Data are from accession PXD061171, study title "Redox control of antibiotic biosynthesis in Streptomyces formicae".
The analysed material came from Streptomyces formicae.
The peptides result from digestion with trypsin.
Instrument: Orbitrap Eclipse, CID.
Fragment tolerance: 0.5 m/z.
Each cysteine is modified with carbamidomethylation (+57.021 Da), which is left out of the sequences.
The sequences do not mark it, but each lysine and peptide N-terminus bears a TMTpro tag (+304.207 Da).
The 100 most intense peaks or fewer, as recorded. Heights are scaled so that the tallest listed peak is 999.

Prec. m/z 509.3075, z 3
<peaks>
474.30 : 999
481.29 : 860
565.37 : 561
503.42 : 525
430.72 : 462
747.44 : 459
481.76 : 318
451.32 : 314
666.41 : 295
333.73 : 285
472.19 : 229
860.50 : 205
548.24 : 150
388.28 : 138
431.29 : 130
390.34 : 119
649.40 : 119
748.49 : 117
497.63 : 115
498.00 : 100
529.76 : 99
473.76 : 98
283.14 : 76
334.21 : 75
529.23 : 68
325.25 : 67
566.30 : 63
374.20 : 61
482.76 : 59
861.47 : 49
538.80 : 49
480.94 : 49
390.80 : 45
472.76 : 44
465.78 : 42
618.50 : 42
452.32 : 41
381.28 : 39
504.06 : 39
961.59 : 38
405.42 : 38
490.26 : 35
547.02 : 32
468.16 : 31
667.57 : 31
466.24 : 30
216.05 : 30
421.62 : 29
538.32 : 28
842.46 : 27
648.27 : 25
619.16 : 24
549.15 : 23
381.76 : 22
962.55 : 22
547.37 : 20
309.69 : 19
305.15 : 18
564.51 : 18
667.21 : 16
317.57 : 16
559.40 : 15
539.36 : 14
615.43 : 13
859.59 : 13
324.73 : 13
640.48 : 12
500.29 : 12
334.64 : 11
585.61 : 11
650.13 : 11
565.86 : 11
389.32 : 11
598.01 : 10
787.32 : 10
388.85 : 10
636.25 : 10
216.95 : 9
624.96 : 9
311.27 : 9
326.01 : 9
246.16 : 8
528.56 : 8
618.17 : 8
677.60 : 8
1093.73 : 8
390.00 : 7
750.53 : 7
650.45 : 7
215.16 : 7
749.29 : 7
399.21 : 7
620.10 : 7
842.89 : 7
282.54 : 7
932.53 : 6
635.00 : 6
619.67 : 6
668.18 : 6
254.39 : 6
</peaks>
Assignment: ELAEITNK
Confidence: 0.99
Molecular formula: C55[13C]14H118N12[15N]4O21
Intensity explained: 62%
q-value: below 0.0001
Taxon: Streptomyces formicae
Order not shown by the fragments: none
Annotation: y1 = 451.32; y2 = 565.37; y2^2 = 283.14; y3 = 666.41; y3^2 = 333.73; y4^2 = 390.34; y6^2 = 490.26; y7^2 = 547.02; b3 = 618.50; b4 = 747.44; b4^2 = 374.20; b5 = 860.50; b5^2 = 430.72; b6 = 961.59; b6^2 = 481.29; y2-NH3 = 548.24; y3-NH3 = 649.40; y4-H2O^2 = 381.28; b5-H2O = 842.46; b6-H2O^2 = 472.19; b7-H2O^2 or b7-NH3^2 = 529.76; prec-H2O^3 = 503.42; y1+i = 452.32; y2-NH3+i = 549.15; y3+i = 667.21; b4+i = 748.49; b5+i = 861.47